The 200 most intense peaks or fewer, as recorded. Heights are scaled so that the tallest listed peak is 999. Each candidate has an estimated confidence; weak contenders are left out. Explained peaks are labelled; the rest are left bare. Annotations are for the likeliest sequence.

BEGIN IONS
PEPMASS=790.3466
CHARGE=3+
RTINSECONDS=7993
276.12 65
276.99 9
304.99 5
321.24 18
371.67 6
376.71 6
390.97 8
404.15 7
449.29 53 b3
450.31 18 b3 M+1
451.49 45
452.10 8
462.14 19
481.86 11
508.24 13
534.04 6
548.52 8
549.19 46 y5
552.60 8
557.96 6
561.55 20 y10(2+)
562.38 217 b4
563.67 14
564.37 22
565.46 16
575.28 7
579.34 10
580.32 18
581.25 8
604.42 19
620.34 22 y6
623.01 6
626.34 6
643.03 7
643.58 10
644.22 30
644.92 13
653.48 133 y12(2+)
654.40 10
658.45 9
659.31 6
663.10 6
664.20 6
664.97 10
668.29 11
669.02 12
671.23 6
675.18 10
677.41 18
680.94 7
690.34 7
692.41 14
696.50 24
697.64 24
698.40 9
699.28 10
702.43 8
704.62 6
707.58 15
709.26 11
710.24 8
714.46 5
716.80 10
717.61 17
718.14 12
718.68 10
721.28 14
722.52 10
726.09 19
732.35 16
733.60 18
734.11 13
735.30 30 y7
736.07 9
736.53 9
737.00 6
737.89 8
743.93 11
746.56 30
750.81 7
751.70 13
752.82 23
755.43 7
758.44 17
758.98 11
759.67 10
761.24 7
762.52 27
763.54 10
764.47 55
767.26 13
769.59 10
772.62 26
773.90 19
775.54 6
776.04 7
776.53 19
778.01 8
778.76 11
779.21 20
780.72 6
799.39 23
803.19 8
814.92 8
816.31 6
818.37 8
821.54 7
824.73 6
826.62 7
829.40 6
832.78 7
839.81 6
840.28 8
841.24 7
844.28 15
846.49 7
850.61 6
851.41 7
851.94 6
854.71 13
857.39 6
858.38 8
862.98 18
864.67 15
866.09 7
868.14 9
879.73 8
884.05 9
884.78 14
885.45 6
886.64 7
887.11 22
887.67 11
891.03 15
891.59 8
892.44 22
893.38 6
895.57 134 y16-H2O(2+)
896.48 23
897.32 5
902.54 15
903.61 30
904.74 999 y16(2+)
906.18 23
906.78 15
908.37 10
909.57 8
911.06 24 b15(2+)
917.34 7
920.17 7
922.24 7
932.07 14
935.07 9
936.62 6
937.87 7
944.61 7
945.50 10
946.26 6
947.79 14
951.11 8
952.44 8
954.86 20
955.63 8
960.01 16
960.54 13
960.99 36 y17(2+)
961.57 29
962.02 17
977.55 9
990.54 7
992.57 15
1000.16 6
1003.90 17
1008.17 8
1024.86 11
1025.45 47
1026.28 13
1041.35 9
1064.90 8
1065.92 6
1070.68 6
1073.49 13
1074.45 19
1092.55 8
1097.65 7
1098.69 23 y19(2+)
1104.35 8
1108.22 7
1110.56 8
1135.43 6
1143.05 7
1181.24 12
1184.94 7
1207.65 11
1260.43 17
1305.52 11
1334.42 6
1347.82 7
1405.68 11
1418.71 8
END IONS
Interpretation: [+42.0106]-MFQIPEFEPSEQEDASATDR
Estimated probability: 0.99
Competing matches: -
Chemical formula: C101H149N25O39S | Matched intensity: 44% | Backbone bonds with an ion: 8 of 19 | Protein: Bcl2-associated agonist of cell death (Bad, Q61337) | Taxon: Mus musculus

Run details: The sample was taken from Mus musculus. Proteomics part of a multi-omics study of retinal aging across nine genetically diverse mouse strains (C57BL/6J, 129S1/SvImJ, NZO/HlLtJ, WSB/EiJ, CAST/EiJ, PWK/PhJ, NOD/ShiLtJ, A/J, BALB/cJ) at 4, 12 and 18+ months in both sexes. Retinal samples were randomized into TMTpro 16-plex multiplexes with a pooled carrier channel, so each run mixes strains and ages. The proteins had been digested by trypsin. The peptide ions were fragmented by CID; the mass spectrometer was Orbitrap Eclipse. Fragment m/z values are accurate only to about 0.5.